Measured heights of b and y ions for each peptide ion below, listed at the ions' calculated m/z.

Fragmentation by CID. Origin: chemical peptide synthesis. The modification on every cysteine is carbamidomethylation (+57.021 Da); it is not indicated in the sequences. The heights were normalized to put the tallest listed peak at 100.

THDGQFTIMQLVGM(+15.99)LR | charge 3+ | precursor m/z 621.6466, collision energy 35
(288.203;10) (y2)
(296.168;2) (y5++)
(352.710;3) (y6++)
(394.172;2) (b7++)
(416.739;4) (y7++)
(435.238;15) (y3)
(450.714;5) (b8++)
(482.259;11) (y8++)
(492.260;100) (y4)
(516.234;9) (b9++)
(538.801;2) (y9++)
(539.221;3) (b5)
(580.264;23) (b10++)
(589.325;2) (y10++)
(591.328;83) (y5)
(636.806;44) (b11++)
(686.289;64) (b6)
(704.412;22) (y6)
(714.851;13) (b13++)
(787.337;5) (b7)
(788.368;22) (b14++)
(812.913;1) (y14++)
(832.471;16) (y7)
(844.910;26) (b15++)
(900.421;14) (b8)
(963.511;6) (y8)
(1031.462;4) (b9)
(1159.520;3) (b10)

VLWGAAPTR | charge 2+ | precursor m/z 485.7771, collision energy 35
(213.160;23) (b2)
(373.219;18) (y3)
(379.701;100) (y7++)
(399.239;15) (b3)
(436.243;5) (y8++)
(444.257;22) (y4)
(456.261;10) (b4)
(515.294;13) (y5)
(527.298;11) (b5)
(572.315;35) (y6)
(598.335;14) (b6)
(758.394;60) (y7)

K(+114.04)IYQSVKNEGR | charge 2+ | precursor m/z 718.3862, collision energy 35
(232.140;4) (y2)
(356.229;6) (b2)
(361.183;9) (y3)
(395.214;2) (y7++)
(459.244;4) (y8++)
(475.226;31) (y4)
(519.293;22) (b3)
(538.298;3) (b8++)
(540.775;27) (y9++)
(597.317;20) (y10++)
(602.820;4) (b9++)
(603.321;37) (y5)
(631.330;17) (b10++)
(647.351;15) (b4)
(702.389;30) (y6)
(789.421;60) (y7)
(833.452;15) (b6)
(917.480;30) (y8)
(961.547;3) (b7)
(1080.543;100) (y9)
(1193.627;5) (y10)
(1204.632;31) (b9)
(1261.654;8) (b10)

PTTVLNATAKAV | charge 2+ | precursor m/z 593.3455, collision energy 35
(189.123;4) (y2)
(199.108;3) (b2)
(280.674;2) (y6++)
(300.155;3) (b3)
(317.218;5) (y3)
(388.255;6) (y4)
(399.224;8) (b4)
(443.771;2) (y9++)
(489.303;8) (y5)
(494.295;8) (y10++)
(499.287;12) (b10++)
(512.308;7) (b5)
(534.806;100) (b11++)
(544.819;7) (y11++)
(560.340;14) (y6)
(626.351;5) (b6)
(674.383;17) (y7)
(697.388;7) (b7)
(787.467;33) (y8)
(798.436;4) (b8)
(869.473;16) (b9)
(886.536;7) (y9)
(987.583;20) (y10)
(997.568;10) (b10)
(1068.605;4) (b11)
(1088.631;3) (y11)

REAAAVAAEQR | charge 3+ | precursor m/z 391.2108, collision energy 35
(143.579;3) (b2++)
(175.119;3) (y1)
(216.614;2) (y3++)
(250.135;2) (b5++)
(252.132;22) (y4++)
(286.151;2) (b2)
(287.651;67) (y5++)
(299.669;29) (b6++)
(303.178;15) (y2)
(335.188;100) (b7++)
(337.185;14) (y6++)
(357.188;2) (b3)
(370.706;60) (b8++)
(372.704;2) (y7++)
(428.225;4) (b4)
(432.220;61) (y3)
(435.227;17) (b9++)
(499.262;63) (b5)
(503.257;85) (y4)
(574.294;53) (y5)
(598.331;67) (b6)
(669.368;20) (b7)
(673.363;1) (y6)
(740.405;2) (b8)

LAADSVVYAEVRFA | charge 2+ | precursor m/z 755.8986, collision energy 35
(237.123;6) (y2)
(256.166;2) (b3)
(371.193;6) (b4)
(393.224;18) (y3)
(458.225;3) (b5)
(492.293;20) (y4)
(557.293;14) (b6)
(621.336;21) (y5)
(628.320;6) (y11++)
(637.841;100) (b12++)
(656.361;16) (b7)
(663.838;2) (y12++)
(692.373;25) (y6)
(699.357;2) (y13++)
(711.375;44) (b13++)
(819.425;10) (b8)
(855.436;43) (y7)
(890.462;9) (b9)
(954.504;42) (y8)
(1019.504;11) (b10)
(1053.573;6) (y9)
(1118.573;12) (b11)
(1140.605;4) (y10)
(1255.632;2) (y11)
(1274.674;26) (b12)
(1326.669;2) (y12)

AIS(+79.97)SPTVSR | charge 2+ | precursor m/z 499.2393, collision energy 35
(175.119;5) (y1)
(185.128;35) (b2)
(262.151;31) (y2)
(280.164;3) (y5++)
(323.680;7) (y6++)
(352.127;25) (b3)
(361.219;5) (y3)
(407.179;3) (y7++)
(439.159;4) (b4)
(462.267;7) (y4)
(463.721;12) (y8++)
(559.320;92) (y5)
(637.259;2) (b6)
(646.352;35) (y6)
(736.328;2) (b7)
(813.350;100) (y7)
(823.360;3) (b8)

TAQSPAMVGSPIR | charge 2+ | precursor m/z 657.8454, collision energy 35
(301.151;4) (b3)
(385.256;17) (y3)
(388.183;17) (b4)
(464.258;6) (y9++)
(472.288;13) (y4)
(485.235;1) (b5)
(507.774;5) (y10++)
(529.309;59) (y5)
(556.273;5) (b6)
(571.803;53) (y11++)
(607.322;7) (y12++)
(628.378;26) (y6)
(687.313;7) (b7)
(759.418;11) (y7)
(786.381;24) (b8)
(830.455;5) (y8)
(843.403;8) (b9)
(927.508;100) (y9)
(930.435;11) (b10)
(1014.540;50) (y10)
(1140.572;3) (b12)
(1142.599;6) (y11)